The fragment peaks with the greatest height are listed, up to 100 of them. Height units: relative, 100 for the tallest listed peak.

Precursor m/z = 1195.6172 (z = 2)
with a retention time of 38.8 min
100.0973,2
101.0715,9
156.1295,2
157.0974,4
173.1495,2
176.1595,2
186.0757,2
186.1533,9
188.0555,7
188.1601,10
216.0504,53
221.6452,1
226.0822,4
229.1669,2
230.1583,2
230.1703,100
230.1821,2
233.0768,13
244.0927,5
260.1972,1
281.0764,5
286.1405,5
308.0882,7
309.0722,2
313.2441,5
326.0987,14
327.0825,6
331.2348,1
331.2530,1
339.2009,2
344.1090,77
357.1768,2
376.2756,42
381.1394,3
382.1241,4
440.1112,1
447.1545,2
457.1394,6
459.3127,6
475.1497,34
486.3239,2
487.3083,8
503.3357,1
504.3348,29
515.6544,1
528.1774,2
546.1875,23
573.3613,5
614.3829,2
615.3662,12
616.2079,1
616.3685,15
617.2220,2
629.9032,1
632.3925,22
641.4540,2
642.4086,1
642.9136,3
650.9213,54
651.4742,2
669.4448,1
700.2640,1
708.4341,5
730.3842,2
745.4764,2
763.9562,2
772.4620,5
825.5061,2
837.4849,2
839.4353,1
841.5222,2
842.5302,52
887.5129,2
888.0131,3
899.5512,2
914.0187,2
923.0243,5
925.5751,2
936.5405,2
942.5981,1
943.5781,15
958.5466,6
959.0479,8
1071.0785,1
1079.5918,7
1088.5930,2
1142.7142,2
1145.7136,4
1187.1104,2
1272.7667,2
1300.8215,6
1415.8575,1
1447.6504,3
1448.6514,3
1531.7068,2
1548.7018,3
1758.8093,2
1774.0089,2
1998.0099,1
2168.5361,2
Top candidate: (tmt)-DQMAATEQDK(succ)TPLQQK(tmt) [less likely]
Precursor neutral mass: 2389.220 Da
Labelled peaks: immonium Q = 101.0715, whole tag = 230.1703, internal PLQ = 339.2009, y(1) = 376.2756, y(2)-H2O = 486.3239, y(2)-NH3 = 487.3083, y(2) = 504.3348, y(3)-H2O = 614.3829, y(3)-NH3 = 615.3662, y(3) = 632.3925, y(4) = 745.4764, y(5)-NH3 = 825.5061, y(5) = 842.5302, y(6)-H2O = 925.5751, y(6) = 943.5781, p-NH3(2+) = 1187.1104, b(10) = 1447.6504, b(10) iso1 = 1448.6514, b(11) = 1548.7018

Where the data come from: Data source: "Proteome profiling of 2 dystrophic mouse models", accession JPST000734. The analysed material came from Mus musculus. Sample conditions: strain: C57BL/6 background; material: tibialis anterior muscle; health: mixed: healthy and Duchenne muscular dystrophy models; time: 80 weeks of age; multiplexed genotypes: wild type, mdx, mdx52 (3 mice each); fraction: IEF fraction 09. Proteins were cut into peptides with trypsin. The fragmentation method was HCD, and the measurements were made on Q Exactive.